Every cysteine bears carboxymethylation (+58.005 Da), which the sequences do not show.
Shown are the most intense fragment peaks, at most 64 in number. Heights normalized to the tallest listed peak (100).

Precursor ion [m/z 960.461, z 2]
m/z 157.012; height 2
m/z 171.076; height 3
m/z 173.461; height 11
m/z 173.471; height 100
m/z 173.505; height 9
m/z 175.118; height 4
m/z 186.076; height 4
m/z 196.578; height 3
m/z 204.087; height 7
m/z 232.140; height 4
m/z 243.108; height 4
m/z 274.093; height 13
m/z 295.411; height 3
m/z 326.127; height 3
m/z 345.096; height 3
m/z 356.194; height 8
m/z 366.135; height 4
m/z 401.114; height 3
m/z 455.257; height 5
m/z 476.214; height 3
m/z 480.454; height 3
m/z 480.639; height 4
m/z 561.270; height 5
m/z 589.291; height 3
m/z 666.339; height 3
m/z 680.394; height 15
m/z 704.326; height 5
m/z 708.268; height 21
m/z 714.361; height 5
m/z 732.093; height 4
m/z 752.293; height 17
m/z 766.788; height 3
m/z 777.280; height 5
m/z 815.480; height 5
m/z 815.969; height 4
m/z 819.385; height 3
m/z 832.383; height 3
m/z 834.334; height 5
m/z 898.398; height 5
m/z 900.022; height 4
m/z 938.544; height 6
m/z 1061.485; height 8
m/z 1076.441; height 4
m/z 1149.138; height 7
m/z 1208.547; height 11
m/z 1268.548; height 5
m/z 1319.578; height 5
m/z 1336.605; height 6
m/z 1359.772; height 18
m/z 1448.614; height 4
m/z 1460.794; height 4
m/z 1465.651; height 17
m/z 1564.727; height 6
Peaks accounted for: 175.118 [y1] | 232.140 [y2] | 243.108 [b3] | 356.194 [b4] | 455.257 [b5] | 476.214 [y4] | 589.291 [y5] | 704.326 [y6] | 832.383 [y7] | 1061.485 [y9] | 1208.547 [y10] | 1319.578 [y11-NH3] | 1336.605 [y11] | 1448.614 [y12-NH3] | 1465.651 [y12] | 1564.727 [y13]
Possible sequences:
1) GGQLVEQFTQQDLEDGR: 0.99
Elemental formula: C80H126N24O31 | Theoretical neutral mass: 1918.9021 Da | Explained intensity: 23% | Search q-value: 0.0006 | Source protein: Laminin G domain-containing protein (CSPG4, A0A8D1YA48) | Position in protein: 2138-2154 | Organism: Sus scrofa | Precursor neutral mass: 1918.907 Da

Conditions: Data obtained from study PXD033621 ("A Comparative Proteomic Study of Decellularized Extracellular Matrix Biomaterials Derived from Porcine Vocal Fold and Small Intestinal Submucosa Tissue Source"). Sample organism: Sus scrofa. Recorded for this sample: material: small intestinal submucosa; treatment: decellularized (commercial). Digestion enzyme: trypsin. The mass spectrometer used for acquisition was Orbitrap Fusion.